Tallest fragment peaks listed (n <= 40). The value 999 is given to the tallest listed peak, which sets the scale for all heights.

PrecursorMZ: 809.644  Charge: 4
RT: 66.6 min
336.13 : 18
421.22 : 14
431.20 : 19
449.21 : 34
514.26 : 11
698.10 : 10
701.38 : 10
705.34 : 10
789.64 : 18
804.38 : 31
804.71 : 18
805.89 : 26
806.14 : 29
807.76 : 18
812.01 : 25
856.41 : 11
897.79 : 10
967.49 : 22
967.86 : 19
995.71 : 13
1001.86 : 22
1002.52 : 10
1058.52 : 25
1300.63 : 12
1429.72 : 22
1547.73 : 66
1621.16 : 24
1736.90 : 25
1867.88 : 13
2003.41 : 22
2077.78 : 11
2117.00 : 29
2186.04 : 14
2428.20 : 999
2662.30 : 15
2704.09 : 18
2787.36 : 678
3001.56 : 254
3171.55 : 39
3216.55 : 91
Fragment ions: b3 336.13 | b4-H2O 431.20 | b4 449.21 | DLRE internal 514.26 | y27+++ 967.49 | y20++ 1058.52 | y14 1547.73 | y26 2787.36 | y28 3001.56
First choice: SM[Oxidation]TLPSYRPAPLVSGDLRENM[Oxidation]APANSEATK (0.60); none of these (0.40)
Precursor neutral mass: 3234.547 Da

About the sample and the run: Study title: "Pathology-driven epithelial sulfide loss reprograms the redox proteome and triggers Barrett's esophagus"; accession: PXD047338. Species: Homo sapiens. Sample details: material: esophageal biopsy. Protease: trypsin. Data were collected on timsTOF Pro 2.